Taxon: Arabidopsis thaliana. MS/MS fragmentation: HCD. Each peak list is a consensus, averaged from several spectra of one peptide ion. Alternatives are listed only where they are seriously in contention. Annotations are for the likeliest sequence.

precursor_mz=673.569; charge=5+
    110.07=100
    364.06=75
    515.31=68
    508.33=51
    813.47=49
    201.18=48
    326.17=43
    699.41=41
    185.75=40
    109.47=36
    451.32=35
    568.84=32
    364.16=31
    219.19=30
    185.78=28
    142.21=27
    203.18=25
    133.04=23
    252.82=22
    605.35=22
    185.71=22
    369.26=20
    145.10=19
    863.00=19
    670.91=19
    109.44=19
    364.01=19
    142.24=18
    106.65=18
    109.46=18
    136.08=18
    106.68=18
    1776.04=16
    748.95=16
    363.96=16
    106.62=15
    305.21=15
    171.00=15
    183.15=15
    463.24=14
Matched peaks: 451.32 = y1, 508.33 = y2, 369.26 = b1^2, 515.31 = b3^2, 670.91 = b6^2, 699.41 = b7^2, 748.95 = b8^2, 813.47 = b9^2, 863.00 = b10^2, 326.17 = y3-NH3^2, 605.35 = b5-H2O^2, 110.07 = Imm-H, 133.04 = Imm-C(cam), 136.08 = Imm-Y, 305.21 = cleaved tag
Assignment: (+304.21)-K(+304.21)YEPTIGVEVHPLDFFTNC(+57.02)GK(+304.21)
ID confidence: highly likely, 90%
Close rivals: n/a
PTMs: an iTRAQ 8-plex tag on the N-terminus, an iTRAQ 8-plex tag on K1, carbamidomethylation on C19 and an iTRAQ 8-plex tag on K21
Calculated monoisotopic mass: 3362.8101 Da
Matched intensity: 46%
Backbone bonds with an ion: 9 of 20